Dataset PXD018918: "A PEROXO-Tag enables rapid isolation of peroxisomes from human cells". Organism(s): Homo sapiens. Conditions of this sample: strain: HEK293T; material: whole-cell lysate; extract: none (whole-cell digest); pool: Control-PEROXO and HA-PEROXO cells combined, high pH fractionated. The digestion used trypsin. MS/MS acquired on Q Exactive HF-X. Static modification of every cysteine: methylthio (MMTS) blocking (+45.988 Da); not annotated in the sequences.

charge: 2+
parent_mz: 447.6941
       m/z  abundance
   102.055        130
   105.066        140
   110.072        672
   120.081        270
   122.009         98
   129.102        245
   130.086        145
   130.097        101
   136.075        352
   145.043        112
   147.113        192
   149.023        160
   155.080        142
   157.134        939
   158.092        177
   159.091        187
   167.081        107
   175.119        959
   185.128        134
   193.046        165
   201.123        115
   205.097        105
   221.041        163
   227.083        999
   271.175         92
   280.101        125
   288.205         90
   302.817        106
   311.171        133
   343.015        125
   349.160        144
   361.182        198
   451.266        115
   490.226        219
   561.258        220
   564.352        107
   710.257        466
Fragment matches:
102.055	immonium E
157.134	a2
158.092	y1-NH3
175.119	y1
185.128	b2
361.182	y3
490.226	y4
561.258	y5
710.257	y6
Ranked matches: {"ALCAEADR": "99%"}
Formula: C34H59N11O13S2
Calculated mass: 893.3735 Da
Explained intensity: 38%
Cleavages seen: 5 of 7
From protein: Spectrin alpha chain, non-erythrocytic 1 (SPTAN1, Q13813)
Location: 313-320
Species: Homo sapiens